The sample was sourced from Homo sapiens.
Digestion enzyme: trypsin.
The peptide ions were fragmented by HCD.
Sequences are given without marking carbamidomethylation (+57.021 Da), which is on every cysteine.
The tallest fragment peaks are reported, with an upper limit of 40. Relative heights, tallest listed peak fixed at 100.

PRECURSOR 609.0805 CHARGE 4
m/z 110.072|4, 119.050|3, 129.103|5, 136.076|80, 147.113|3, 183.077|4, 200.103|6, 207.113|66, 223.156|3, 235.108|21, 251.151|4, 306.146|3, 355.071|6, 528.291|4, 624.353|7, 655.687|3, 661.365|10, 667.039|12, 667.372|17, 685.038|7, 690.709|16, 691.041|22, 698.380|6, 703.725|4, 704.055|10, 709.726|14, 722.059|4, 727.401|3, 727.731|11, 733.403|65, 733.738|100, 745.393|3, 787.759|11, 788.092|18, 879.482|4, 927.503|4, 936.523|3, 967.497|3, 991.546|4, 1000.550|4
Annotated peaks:
- 147.113: y1
- 879.482: y13++
- 624.353: y14+++
- 667.039: y15+++
- 709.726: y16+++
- 733.403: y17+++
- 787.759: y18+++
- 235.108: b2
- 306.146: b3
- 129.103: y1-H2O
- 991.546: y15-NH3++
- 207.113: a2
- 200.103: AQ internal
- 136.076: Y immonium
- 667.372: y15+++ 13C
- 733.738: y17+++ 13C
- 788.092: y18+++ 13C
Putative peptide: AYAQQLTEWARRWRQLVEK selected as M+1
Confidence in the match: very likely, 90%
Mods: none | Calculated monoisotopic mass: 2431.2873 Da | Intensity explained: 75% | Organism: Homo sapiens | Observed mass: 2432.293 Da (M+1 peak) | Order taken from the database: T7-E18